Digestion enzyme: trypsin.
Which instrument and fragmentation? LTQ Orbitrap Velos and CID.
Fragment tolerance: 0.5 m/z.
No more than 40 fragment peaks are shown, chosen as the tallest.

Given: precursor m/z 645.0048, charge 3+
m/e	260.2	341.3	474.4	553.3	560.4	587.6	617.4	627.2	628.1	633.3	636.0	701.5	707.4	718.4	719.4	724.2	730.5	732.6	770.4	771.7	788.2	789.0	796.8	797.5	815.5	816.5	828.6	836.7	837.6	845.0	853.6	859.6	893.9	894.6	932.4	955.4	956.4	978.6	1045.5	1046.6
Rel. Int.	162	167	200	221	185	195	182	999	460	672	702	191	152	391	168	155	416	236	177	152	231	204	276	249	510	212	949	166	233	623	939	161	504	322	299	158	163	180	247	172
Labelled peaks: 260.2 is y2 +IK, 474.4 is y4 +TI, 587.6 is y5 +L, 701.5 is y6 +N, 815.5 is y7 +N, 978.6 is y8 +Y, 732.6 is y13++, 796.8 is y14++ +E, 853.6 is y15++ +L, 341.3 is b3 +NLL, 770.4 is b7, 955.4 is b9 +AN, 730.5 is b13++, 837.6 is b15++ +TI, 893.9 is b16++ +I, 828.6 is b15-H2O++, 816.5 is y7 iso1
Possible sequences:
* NLLEGQDANYNNLTIIK, 99%
PTMs: none
Elemental formula: C84H137N23O29
Mass error: -1.4 ppm
Explained intensity: 44%
Bonds covered: 11 of 16
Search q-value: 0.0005
Order not fixed by the main ion series: N1-L2, G5-D7, A8-N9, T14-I15